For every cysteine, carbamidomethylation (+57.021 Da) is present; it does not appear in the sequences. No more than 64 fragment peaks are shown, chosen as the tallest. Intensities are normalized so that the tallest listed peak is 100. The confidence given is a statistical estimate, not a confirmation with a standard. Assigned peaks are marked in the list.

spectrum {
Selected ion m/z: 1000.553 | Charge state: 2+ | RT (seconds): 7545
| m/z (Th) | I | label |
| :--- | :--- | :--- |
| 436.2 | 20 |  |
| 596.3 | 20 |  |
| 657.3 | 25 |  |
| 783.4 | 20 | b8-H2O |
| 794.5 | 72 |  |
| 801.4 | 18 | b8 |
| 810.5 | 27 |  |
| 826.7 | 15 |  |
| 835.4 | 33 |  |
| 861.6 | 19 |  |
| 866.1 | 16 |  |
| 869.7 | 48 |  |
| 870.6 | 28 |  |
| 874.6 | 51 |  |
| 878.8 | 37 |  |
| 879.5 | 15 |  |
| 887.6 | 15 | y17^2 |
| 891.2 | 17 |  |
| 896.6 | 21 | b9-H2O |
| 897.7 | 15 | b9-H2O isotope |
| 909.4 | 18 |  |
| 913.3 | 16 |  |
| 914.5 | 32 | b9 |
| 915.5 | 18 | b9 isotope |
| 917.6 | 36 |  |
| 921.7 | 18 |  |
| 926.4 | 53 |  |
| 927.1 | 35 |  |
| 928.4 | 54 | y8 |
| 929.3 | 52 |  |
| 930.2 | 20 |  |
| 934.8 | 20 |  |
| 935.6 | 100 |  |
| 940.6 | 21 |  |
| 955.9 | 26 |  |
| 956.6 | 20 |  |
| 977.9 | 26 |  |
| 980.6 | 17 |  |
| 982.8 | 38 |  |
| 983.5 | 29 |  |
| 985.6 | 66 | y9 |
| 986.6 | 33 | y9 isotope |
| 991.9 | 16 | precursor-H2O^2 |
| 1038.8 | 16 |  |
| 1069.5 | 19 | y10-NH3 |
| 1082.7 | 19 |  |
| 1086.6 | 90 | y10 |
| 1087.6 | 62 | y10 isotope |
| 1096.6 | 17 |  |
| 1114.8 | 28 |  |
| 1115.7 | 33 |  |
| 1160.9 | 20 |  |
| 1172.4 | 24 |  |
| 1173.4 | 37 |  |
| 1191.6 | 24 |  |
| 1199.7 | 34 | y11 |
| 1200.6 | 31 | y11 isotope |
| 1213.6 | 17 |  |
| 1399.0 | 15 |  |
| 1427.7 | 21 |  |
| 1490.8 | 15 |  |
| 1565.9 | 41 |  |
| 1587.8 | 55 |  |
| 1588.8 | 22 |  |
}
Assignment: ILDTGTSLITGPTEEIRAL [0.90]
Mods: none
Monoisotopic mass: 1999.0837 Da
Cleavages seen: 5 of 18
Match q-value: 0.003
Source protein: Napsin-A (NAPSA, O96009)
Cleavage: one end was not made by the enzyme
Order not shown by the fragments: D3-L8, P12-L19

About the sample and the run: Taxon: Homo sapiens. The sample was digested using chymotrypsin. Fragmentation method: CID. Fragments were measured at unit resolution, so match them within 0.5 m/z.